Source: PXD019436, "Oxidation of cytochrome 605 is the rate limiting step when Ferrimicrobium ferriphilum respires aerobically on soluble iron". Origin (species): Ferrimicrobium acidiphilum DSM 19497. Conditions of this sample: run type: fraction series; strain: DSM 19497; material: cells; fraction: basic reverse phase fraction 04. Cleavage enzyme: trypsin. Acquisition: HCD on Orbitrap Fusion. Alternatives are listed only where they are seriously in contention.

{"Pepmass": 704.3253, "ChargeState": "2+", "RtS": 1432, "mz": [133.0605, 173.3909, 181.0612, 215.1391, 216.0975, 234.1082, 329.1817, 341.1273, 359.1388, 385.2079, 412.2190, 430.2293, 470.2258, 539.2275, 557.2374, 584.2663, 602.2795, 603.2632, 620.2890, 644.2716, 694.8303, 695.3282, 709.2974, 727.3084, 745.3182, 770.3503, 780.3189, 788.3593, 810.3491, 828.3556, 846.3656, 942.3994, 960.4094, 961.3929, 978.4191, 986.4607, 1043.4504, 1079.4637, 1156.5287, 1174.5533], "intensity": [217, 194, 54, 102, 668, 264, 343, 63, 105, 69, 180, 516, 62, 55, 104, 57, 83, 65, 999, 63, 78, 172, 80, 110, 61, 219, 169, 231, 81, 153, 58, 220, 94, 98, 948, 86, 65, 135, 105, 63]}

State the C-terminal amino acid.
N, that is, asparagine.

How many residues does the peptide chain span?
Length: 13 residues.

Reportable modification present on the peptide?
Yes. Modification entry: carbamidomethylation on C7.

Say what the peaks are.
y1 = 133.0605; int. LT = 215.1391; b2 = 216.0975; y2 = 234.1082; b3 = 329.1817; int. PTC[+57.0215]-H2O = 341.1273; int. PTC[+57.0215] = 359.1388; b4-H2O = 412.2190; b4 = 430.2293; int. PTC[+57.0215]PT = 557.2374; y6-H2O = 602.2795; y6-NH3 = 603.2632; y6 = 620.2890; int. PTC[+57.0215]PTS = 644.2716; b7-H2O = 770.3503; y7 = 780.3189; b7 = 788.3593; y9-H2O = 960.4094; y9-NH3 = 961.3929; y9 = 978.4191; b9 = 986.4607; y10 = 1079.4637; b11-H2O = 1156.5287

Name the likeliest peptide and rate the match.
SQLTPTC[+57.0215]PTSTTN (0.99)

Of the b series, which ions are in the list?
b2, b3, b4, b7 and b9.